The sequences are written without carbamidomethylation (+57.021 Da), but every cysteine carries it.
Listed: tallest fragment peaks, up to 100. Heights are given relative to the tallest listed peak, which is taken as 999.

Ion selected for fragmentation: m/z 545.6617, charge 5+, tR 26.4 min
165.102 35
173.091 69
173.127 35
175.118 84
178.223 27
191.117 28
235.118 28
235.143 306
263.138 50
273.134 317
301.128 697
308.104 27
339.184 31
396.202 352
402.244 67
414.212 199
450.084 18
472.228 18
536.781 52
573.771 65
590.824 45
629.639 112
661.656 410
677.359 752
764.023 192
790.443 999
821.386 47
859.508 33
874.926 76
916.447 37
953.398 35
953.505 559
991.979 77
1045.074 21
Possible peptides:
#1 YVTAFCPHCHAEAPERPLADVQR (prob. 0.90)
Molecular formula: C118H178N36O35S2 | Calculated mass: 2723.2697 Da | Precursor error: +0.9 ppm | Cleavages seen: 7 of 22 | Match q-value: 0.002 | Order taken from the database: Y1-V2, T3-A4, F5-C6, P7-H8, C9-A13, P14-D20, V21-Q22
Peak identities: y1 +R = 175.118; y3 +VQ = 402.244; y10^2 = 590.824; y15^2 = 874.926; y17^2 +PH = 991.979; y17^3 = 661.656; y19^3 +FC = 764.023; y21^3 +TA = 821.386; b2 +YV = 263.138; a2 = 235.143
Probably mixed in: HYLPIYER, 2+, precursor 545.79. Ions: b2 = 301.128; b3 = 414.212; y5 = 677.359; y6 = 790.443; y7 = 953.505

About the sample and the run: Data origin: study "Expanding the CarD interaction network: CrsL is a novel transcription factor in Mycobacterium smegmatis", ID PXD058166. Derived from Mycolicibacterium smegmatis. The sample: material: cells; genotype: ApeB-FLAG; treatment: anhydrotetracycline induction; dose: 10 ng/mL anhydrotetracycline; time: stationary phase (24 h); medium: Middlebrook 7H9 with 0.2% glycerol and 0.05% Tween 80; extract: anti-FLAG immunoprecipitation eluate. Enzyme: trypsin. The fragmentation method was HCD, and the measurements were made on Orbitrap Fusion Lumos.